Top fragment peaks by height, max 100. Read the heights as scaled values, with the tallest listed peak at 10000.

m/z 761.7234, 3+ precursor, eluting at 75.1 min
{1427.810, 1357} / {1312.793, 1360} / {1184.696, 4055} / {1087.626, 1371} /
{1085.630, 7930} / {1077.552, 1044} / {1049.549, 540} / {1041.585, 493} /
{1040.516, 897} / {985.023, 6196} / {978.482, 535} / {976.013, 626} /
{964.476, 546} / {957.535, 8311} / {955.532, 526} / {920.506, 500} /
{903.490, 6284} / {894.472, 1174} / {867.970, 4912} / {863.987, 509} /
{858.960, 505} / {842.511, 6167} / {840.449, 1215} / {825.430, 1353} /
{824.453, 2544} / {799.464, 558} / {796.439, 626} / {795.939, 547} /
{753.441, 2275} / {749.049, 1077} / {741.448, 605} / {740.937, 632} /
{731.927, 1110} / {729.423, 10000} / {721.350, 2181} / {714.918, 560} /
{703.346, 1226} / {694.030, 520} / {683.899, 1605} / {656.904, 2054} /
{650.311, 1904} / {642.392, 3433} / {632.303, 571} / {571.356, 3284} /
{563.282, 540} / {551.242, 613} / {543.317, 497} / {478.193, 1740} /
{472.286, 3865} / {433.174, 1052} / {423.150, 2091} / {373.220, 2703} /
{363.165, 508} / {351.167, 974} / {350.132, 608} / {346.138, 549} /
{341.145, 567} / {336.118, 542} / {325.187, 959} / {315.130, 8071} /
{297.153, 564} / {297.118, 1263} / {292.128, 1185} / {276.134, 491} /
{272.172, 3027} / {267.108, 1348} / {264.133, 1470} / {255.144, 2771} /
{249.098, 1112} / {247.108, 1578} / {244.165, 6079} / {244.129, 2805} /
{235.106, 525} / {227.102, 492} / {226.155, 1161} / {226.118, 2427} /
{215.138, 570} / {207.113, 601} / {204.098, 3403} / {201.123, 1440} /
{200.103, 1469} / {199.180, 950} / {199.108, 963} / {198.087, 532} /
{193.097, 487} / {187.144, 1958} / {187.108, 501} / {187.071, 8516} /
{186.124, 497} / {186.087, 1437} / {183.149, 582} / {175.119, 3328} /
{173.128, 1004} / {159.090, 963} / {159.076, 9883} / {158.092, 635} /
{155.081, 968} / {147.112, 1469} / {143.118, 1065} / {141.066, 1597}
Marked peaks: 158.09 is y1-NH3 | 159.08 is a2 | 173.13 is int. IS-CO | 175.12 is y1 | 187.07 is b2 | 199.11 is int. TP | 200.10 is int. AQ | 201.12 is int. IS | 207.11 is int. YA-CO | 235.11 is int. YA | 244.13 is int. DK | 255.14 is y2-NH3 | 264.13 is int. QY-CO | 272.17 is y2 | 292.13 is int. QY | 297.12 is b3-H2O | 315.13 is b3 | 336.12 is int. GYD | 363.17 is int. AQY | 373.22 is y3 | 423.15 is int. SGYD | 472.29 is y4 | 478.19 is b4 | 543.32 is y10++ | 571.36 is y5 | 642.39 is y6 | 656.90 is y12++ | 729.42 is y7 | 795.94 is y14++ | 796.44 is y14++ iso1 | 824.45 is y15++ | 842.51 is y8 | 858.96 is y16-H2O++ | 867.97 is y16++ | 903.49 is y17++ | 957.54 is y9 | 976.01 is y18-H2O++ | 985.02 is y18++ | 1085.63 is y10 | 1184.70 is y11 | 1312.79 is y12 | 1427.81 is y13
Assignment: DAQYASGYDKVKDISAVVTPR (prob. 99%)
PTMs: none; Calculated mass: 2282.1543 Da; Precursor mass error: -2.6 ppm; Share of listed intensity explained: 67%; Precursor neutral mass: 2282.148 Da; Order not shown by the fragments: D1-A2

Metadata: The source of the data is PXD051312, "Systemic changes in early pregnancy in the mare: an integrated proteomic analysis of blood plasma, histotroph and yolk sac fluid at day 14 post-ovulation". Sample origin: Equus caballus. The protease here was trypsin. The data were collected using HCD fragmentation.